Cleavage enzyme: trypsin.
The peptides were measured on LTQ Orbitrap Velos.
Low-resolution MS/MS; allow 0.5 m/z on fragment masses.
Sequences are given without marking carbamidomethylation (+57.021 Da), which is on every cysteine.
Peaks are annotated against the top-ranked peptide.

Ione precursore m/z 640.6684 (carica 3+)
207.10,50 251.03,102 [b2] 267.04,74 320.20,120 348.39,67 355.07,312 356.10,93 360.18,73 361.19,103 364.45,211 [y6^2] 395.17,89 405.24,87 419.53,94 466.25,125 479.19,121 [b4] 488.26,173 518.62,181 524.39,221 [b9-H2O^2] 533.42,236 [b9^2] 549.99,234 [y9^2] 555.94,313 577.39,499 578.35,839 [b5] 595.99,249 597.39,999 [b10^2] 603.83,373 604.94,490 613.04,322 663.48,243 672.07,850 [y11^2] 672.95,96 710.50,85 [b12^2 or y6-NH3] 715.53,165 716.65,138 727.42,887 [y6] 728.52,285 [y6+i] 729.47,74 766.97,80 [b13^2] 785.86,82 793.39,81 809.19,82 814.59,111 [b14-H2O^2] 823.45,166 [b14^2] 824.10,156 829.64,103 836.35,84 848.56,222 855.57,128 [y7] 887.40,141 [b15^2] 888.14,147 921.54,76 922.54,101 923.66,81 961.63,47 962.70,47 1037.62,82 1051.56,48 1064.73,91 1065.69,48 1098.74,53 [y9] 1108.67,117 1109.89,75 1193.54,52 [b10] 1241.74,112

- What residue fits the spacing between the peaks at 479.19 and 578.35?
  The spacing comes out at 99.16. That corresponds to valine (V), residue mass 99.07.

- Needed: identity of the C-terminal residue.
  Lysine [K].

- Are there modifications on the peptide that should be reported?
  Yep: oxidation on M7.

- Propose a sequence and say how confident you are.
  IHEVVPM[+15.9949]DQQPELLQK (0.99)